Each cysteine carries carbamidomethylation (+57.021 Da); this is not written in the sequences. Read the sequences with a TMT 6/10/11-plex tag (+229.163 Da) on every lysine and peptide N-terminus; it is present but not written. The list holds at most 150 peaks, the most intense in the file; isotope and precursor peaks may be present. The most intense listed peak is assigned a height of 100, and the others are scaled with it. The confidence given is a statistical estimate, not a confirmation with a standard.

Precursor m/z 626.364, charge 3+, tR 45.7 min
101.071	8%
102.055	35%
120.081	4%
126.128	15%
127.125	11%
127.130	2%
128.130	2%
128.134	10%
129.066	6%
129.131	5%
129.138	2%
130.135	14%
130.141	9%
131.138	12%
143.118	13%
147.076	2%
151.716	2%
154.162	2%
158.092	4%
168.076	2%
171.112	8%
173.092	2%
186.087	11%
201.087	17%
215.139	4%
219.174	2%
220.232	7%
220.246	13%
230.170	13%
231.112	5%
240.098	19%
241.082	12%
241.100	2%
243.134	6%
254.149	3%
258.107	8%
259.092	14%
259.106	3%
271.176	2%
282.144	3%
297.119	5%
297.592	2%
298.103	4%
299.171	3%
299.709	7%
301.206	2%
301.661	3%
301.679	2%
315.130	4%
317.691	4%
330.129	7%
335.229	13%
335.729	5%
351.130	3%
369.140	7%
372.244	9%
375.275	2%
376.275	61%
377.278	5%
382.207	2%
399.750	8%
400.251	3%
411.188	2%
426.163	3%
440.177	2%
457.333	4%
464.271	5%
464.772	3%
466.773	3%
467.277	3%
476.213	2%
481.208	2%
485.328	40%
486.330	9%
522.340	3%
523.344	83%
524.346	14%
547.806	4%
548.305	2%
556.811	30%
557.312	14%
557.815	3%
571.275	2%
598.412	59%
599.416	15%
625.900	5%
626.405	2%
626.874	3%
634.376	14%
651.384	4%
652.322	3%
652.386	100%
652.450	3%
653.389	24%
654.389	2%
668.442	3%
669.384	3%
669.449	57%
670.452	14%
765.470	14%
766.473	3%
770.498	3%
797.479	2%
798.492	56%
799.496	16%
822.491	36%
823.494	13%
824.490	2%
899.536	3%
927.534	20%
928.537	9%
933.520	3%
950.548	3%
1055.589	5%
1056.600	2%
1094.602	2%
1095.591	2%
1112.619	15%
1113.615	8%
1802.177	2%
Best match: AAILAEEQGIEFK [99%]
Mods: only the fixed ones
Elemental formula: C80[13C]8H143N17[15N]2O25
Calculated mass: 1876.0712 Da
Matched intensity: 82%
Backbone bonds with an ion: 12 of 12
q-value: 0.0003
Taxon: Oceanidesulfovibrio marinus
Precursor neutral mass: 1876.070 Da
Peaks accounted for:
| m/z | ion |
|---|---|
| 652.39 | y3 |
| 523.34 | y2 |
| 376.28 | y1 |
| 598.41 | b4 |
| 669.45 | b5 |
| 798.49 | b6 |
| 485.33 | b3 |
| 822.49 | y5 |
| 102.06 | immonium E |
| 653.39 | y3 isotope |
| 927.53 | b7 |
| 240.10 | int(EQ-H2O) |
| 201.09 | int(AE) |
| 799.50 | b6 isotope |
| 1112.62 | b9 |
| 599.42 | b4 isotope |
| 126.13 | reporter ion |
| 130.14 | reporter ion |
| 524.35 | y2 isotope |
| 670.45 | b5 isotope |
| 765.47 | y4 |
| 634.38 | y3-H2O |
| 259.09 | int(EE) |
| 230.17 | whole tag |
| 143.12 | int(GI-CO) |
| 823.49 | y5 isotope |
| 241.08 | int(EE-H2O) |
| 131.14 | reporter ion |
| 127.13 | reporter ion |
| 186.09 | int(QG) |
| 128.13 | reporter ion |
| 486.33 | b3 isotope |
| 130.14 | reporter ion |
| 372.24 | b2 |
| 928.54 | b7 isotope |
| 258.11 | int(EQ) |
| 171.11 | int(GI) |
| 101.07 | immonium Q |
| 1113.62 | b9 isotope |
| 330.13 | int(AEE) |
| 243.13 | int(IE) |
| 297.12 | int(EQG-H2O) |
| 377.28 | y1 isotope |
| 1055.59 | b8 |
| 129.13 | reporter ion |
| 120.08 | immonium F |
| 315.13 | int(EQG) |
| 215.14 | int(IE-CO) |
| 457.33 | a3 |
| 317.69 | y3-H2O 2+ |
| 158.09 | int(QG-CO) |
| 466.77 | y6-H2O 2+ |
| 766.47 | y4 isotope |
| 770.50 | a6 |
| 467.28 | y6-H2O 2+ isotope |
| 299.17 | int(QGI) |
| 933.52 | y6-NH3 |
| 950.55 | y6 |
| 899.54 | a7 |
| 1095.59 | b9-NH3 |
| 301.21 | b1 |
| 654.39 | y3 2nd isotope |
| 129.14 | reporter ion |
| 1056.60 | b8 isotope |
| 1094.60 | b9-H2O |
| 127.13 | reporter ion |
| 241.10 | int(EQ-H2O) isotope |
| 128.13 | reporter ion |
| 824.49 | y5 2nd isotope |
| 173.09 | int(AE-CO) |

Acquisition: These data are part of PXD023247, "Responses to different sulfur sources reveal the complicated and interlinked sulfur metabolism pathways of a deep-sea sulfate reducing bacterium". Source organism: Oceanidesulfovibrio marinus. Sample conditions: run type: fraction series; strain: CS1; material: cells. Proteins were subjected to digestion with trypsin. Data were collected with HCD fragmentation on Q Exactive Plus.